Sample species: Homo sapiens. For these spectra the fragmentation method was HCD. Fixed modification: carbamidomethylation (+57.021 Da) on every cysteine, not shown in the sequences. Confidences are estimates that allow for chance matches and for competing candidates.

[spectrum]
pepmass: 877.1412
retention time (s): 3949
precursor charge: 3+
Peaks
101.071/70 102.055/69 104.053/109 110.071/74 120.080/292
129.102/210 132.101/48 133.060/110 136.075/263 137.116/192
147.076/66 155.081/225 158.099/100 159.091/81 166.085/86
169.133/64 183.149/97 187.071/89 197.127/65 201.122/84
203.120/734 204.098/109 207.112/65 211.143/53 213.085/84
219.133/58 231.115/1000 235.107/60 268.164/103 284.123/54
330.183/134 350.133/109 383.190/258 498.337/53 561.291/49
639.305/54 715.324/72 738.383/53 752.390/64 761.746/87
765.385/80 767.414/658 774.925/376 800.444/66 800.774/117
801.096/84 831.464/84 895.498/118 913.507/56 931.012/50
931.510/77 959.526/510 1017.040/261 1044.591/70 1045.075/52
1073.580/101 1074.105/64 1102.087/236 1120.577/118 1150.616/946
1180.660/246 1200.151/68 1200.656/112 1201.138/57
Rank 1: MVVPGLDGAQIPRDPSQQELPRLL
Probability correct: 99%
Matched intensity: 69%
Backbone bonds with an ion: 13 of 23
Source protein: Fatty acid synthase (FASN, P49327)
Species: Homo sapiens
Ions assigned:
immonium Q 101.07
immonium E 102.06
immonium M 104.05
y1 132.10
int. PG 155.08
int. VP-28 169.13
int. IP-28 183.15
int. VP 197.13
a2 203.12
int. IP 211.14
int. DP 213.09
b2 231.12
int. PGL 268.16
b3 330.18
int. PGLD 383.19
y4 498.34
b15-17^2 765.39
y21^3 767.41
y13^2 774.93
y14^2 831.46
y15^2 895.50
y16^2 931.01
y16^2+i 931.51
y17^2 959.53
y18^2 1017.04
y19^2 1073.58
y20^2 1102.09
y21^2 1150.62
y10 1180.66
y22^2 1200.15
y22^2+i 1200.66